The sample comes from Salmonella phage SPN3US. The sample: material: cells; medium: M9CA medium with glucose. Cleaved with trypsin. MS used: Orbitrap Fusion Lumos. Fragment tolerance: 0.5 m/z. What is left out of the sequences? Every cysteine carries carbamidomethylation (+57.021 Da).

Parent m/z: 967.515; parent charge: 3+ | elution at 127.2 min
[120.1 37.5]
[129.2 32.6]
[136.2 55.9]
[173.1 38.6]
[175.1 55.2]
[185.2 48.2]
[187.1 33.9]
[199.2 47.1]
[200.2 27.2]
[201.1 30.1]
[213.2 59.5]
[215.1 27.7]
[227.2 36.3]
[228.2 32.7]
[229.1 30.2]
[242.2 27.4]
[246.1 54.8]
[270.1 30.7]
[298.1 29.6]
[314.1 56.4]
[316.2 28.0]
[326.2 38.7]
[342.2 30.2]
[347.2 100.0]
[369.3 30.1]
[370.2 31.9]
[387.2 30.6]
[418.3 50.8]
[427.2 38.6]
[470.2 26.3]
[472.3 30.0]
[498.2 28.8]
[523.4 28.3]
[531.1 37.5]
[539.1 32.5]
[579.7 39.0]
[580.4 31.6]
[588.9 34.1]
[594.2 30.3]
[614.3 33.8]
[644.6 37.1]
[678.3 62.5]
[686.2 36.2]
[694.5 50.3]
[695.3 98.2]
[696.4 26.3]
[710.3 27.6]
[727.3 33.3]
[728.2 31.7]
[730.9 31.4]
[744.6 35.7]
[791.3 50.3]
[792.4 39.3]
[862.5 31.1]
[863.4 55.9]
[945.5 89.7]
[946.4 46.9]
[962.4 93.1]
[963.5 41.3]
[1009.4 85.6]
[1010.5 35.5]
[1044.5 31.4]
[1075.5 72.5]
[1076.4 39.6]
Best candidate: IVLMHTPAVLTETVADTVM(+15.99)ALM(+15.99)LATAR - very strong, 99%
PTMs: oxidation on M19 and oxidation on M22
Elemental formula: C126H218N32O39S3
Calculated mass: 2899.5221 Da
Matched intensity: 40%
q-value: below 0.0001
Measured neutral mass: 2899.523 Da
Residues the ladder does not order: I1-V2, M4-H5, P7-A8, L10-T11, E12-V18
Peak identities:
347.2	y3
695.3	b6
962.4	b9
1009.4	y9
678.3	y6
213.2	b2
863.4	b8
175.1	y1
246.1	y2
418.3	y4
791.3	y7
963.5	b9 13C
326.2	b3
531.1	y5
1010.5	y9 13C
588.9	b11^2+
862.5	y8
594.2	b5
298.1	a3 or b5^2+
696.4	b6 13C